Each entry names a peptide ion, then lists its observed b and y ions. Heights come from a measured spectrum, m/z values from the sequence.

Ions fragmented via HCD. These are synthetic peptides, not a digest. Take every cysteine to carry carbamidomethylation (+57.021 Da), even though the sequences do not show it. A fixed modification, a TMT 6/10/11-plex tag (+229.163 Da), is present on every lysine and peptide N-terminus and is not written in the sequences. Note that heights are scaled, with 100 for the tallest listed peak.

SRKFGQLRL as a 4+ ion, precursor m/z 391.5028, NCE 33
132.102  26 y1
237.155  35 b2^2
288.203  44 y2
317.202  26 b1
345.555  18 b5^3
388.241  94 b6^3
401.287  71 y3
416.270  32 y8^3
425.936  68 b7^3
517.829  21 b5^2
529.346  41 y4
545.850  21 y7^2
581.858  12 b6^2
586.367  100 y5
638.401  9 b7^2
733.436  29 y6

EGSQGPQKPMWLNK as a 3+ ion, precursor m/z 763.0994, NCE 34
359.213  25 b1
376.276  25 y1
490.319  25 y2
603.403  25 y3
631.325  12 b4
635.861  100 b8^2
749.908  25 b10^2
789.482  25 y4
800.476  12 y9^2
828.987  25 y10^2
842.948  12 b11^2
899.490  12 b12^2
965.043  12 y13^2
1017.575  50 y6

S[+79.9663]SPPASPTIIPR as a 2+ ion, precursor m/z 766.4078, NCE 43
175.119  64 y1
272.172  100 y2
385.256  20 y3
397.169  27 b1
484.201  5 b2
498.340  11 y4
524.811  5 y10^2
581.253  4 b3
599.388  5 y5
696.440  31 y6
749.343  8 b5
783.472  15 y7
854.509  13 y8
951.562  29 y9
1048.615  37 y10
1135.647  12 y11

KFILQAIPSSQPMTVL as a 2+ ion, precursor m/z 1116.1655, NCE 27
332.218  3 y3
560.311  49 y5
587.428  5 b1
685.452  2 b8^2
688.370  4 y6
728.968  4 b9^2
734.497  2 b2
772.484  6 b10^2
836.514  56 b11^2
847.581  5 b3
885.040  3 b12^2
950.560  20 b13^2
959.487  46 y9
1001.084  27 b14^2
1050.618  20 b15^2
1072.571  3 y10
1088.723  7 b5
1143.608  1 y11
1159.760  24 b6
1272.844  100 b7
1456.929  3 b9
1543.961  4 b10
1672.020  15 b11

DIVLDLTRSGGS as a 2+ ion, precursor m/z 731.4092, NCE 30
163.071  2 y2
307.125  4 y4
345.197  43 b1
458.281  33 b2
463.226  3 y5
557.350  32 b3
564.274  5 y6
578.350  27 b8^2
621.866  10 b9^2
650.377  6 b10^2
670.434  19 b4
677.358  98 y7
678.888  17 b11^2
785.461  100 b5
792.385  14 y8
898.545  13 b6
905.469  19 y9
999.592  5 b7
1004.537  18 y10
1117.621  17 y11

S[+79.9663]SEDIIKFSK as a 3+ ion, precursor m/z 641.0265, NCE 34
376.276  21 y1
397.169  16 b1
463.308  24 y2
484.321  25 y4^2
540.863  22 y5^2
597.405  100 y6^2
610.376  33 y3
613.243  5 b3
654.918  18 y7^2
656.352  11 b7^2
719.440  11 y8^2
728.270  23 b4
729.886  6 b8^2
762.956  27 y9^2
841.354  5 b5
954.438  3 b6
967.634  5 y4

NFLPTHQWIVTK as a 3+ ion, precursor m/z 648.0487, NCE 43
344.213  38 b1
376.276  43 y1
470.266  10 b6^2
477.323  63 y2
491.282  88 b2
534.295  13 b7^2
576.392  62 y3
604.366  100 b3
689.476  24 y4
701.418  7 b4
802.466  41 b5
875.555  9 y5
939.525  3 b6
1003.614  2 y6

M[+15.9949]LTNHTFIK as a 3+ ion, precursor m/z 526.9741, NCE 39
376.276  100 y1
377.206  9 b1
421.723  19 b5^2
437.771  4 y5^2
472.247  10 b6^2
489.360  88 y2
490.290  7 b2
494.793  2 y6^2
591.337  10 b3
601.858  1 y8^2
636.428  97 y3
705.380  45 b4
737.476  44 y4
842.439  2 b5
874.535  2 y5

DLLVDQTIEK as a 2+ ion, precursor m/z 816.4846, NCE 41
345.197  100 b1
376.276  33 y1
458.281  73 b2
505.318  24 y2
571.365  64 b3
618.402  11 y3
670.434  19 b4
719.450  9 y4
785.461  39 b5
847.509  9 y5
913.519  11 b6
962.536  9 y6
1014.567  5 b7
1061.604  5 y7
1174.688  2 y8
1256.694  1 b9
1287.772  1 y9